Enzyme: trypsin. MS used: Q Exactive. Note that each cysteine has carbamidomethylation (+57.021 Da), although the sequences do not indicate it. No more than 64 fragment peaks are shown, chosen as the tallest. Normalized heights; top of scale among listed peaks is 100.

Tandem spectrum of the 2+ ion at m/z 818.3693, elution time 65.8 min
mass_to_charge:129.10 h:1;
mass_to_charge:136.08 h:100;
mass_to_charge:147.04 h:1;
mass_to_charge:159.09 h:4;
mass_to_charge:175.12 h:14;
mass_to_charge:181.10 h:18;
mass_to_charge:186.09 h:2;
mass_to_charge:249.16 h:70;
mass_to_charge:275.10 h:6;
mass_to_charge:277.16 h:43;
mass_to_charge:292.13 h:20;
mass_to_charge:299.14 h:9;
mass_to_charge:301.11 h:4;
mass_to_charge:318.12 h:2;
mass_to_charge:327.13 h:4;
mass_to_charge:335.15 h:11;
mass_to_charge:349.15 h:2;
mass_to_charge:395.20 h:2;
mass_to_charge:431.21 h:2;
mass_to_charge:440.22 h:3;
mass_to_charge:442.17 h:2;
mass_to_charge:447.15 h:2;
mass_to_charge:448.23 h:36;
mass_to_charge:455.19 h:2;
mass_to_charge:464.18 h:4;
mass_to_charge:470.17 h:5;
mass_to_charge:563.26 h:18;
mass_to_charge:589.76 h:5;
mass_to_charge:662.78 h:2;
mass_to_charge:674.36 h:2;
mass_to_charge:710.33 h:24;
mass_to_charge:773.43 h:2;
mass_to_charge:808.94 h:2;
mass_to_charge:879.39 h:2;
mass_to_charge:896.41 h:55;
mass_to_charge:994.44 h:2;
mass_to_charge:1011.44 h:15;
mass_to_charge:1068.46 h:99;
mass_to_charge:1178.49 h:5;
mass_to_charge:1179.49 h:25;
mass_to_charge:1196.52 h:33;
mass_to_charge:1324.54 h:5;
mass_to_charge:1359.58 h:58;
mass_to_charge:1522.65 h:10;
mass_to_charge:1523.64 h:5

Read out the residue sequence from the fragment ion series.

A precursor at m/z 818.3693 with charge 2+ means a neutral mass of 1634.724 Da.

y series | from C-terminus | start H2O + H+ (19.018):
y1 175.12: +156.10 = R
y2 335.15: +160.03 = C(+57.02)
y3 448.23: +113.08 = L/I
y4 563.26: +115.03 = D
y5 710.33: +147.07 = F
y6 896.41: +186.08 = W
y7 1011.44: +115.03 = D
y8 1068.46: +57.02 = G
y9 1196.52: +128.06 = Q
y10 1359.58: +163.06 = Y
y11 1522.65: +163.07 = Y
Delta (MH+ - last y): 113.08 = L/I

Start at 1.007 (a proton) and follow the b series from the N-terminus:
b2 277.16: +276.15 = tentatively L/I + Y, order unknown
b3 440.22: +163.06 = Y

The matched sequence, IYYQGDWFDLCR, has a theoretical mass of 1634.719 Da. The mass differences alone cannot distinguish L from I.

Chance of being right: 0.99
Peak assignments: 136.08 is imm Y, 1068.46 is y8, 249.16 is a2, 1359.58 is y10, 896.41 is y6, 277.16 is b2, 448.23 is y3, 1196.52 is y9, 1179.49 is y9-NH3, 710.33 is y5, 292.13 is int. YQ, 563.26 is y4, 1011.44 is y7, 175.12 is y1, 335.15 is y2, 1522.65 is y11, 299.14 is int. YY-CO, 589.76 is y9-H2O++, 301.11 is int. QGD, 327.13 is int. YY, 464.18 is int. YQGD, 159.09 is imm W, 440.22 is b3, 455.19 is int. YYQ, 431.21 is y3-NH3, 318.12 is y2-NH3, 349.15 is int. YQG, 879.39 is y6-NH3, 186.09 is int. QG